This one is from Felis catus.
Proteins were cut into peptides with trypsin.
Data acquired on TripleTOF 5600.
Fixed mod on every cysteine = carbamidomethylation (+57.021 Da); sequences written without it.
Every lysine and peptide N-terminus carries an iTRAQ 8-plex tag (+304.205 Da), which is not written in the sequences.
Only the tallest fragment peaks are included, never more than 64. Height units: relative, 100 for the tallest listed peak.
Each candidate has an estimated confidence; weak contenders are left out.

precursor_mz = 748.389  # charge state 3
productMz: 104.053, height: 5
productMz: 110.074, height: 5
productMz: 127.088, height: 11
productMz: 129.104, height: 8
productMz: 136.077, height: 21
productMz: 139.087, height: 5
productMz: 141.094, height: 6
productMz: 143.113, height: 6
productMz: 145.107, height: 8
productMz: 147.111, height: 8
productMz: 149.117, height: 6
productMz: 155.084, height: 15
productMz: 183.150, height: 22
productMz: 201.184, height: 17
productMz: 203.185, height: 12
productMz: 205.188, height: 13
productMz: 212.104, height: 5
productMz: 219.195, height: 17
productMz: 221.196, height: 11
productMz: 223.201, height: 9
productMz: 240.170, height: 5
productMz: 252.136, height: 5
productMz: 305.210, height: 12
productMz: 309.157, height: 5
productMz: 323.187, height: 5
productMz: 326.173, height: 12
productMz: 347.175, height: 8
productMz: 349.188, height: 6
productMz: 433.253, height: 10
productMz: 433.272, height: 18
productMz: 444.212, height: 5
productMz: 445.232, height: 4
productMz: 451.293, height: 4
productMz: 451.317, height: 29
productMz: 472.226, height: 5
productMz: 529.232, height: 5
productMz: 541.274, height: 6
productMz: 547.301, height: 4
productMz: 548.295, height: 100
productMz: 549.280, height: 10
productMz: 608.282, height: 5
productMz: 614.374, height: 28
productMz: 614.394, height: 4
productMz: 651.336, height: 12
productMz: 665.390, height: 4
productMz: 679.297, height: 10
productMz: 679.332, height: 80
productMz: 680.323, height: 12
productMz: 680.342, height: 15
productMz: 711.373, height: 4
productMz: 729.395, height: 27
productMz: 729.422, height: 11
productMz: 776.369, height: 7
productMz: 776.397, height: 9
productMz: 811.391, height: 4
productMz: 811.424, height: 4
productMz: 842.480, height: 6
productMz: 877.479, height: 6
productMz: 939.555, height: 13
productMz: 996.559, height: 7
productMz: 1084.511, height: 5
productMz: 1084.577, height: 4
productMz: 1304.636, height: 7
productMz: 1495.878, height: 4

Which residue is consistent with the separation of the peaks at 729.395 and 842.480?
The gap is 113.085, which matches leucine or isoleucine (L/I), residue mass 113.084.

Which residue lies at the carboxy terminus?
K, lysine.

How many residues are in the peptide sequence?
It contains 15 residues.

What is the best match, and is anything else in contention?
QDMPPPGGYGPIDYK
Estimated confidence: almost certain, 99%

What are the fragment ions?
- 548.295: b2
- 679.332: b3
- 451.317: y1
- 614.374: y2
- 729.395: y3
- 136.077: immonium Y
- 433.272: b1
- 939.555: y5
- 305.210: cleaved tag
- 651.336: a3
- 776.397: b4
- 996.559: y6
- 1304.636: b10
- 349.188: internal PPPG
- 842.480: y4
- 104.053: immonium M

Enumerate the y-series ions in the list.
y1, y2, y3, y4, y5 and y6.

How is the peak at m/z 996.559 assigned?
Peak m/z 996.559 -> y6: the last 6 residues (GPIDYK), charge 1+.

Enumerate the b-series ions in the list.
b1, b2, b3, b4 and b10.

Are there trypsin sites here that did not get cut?
None.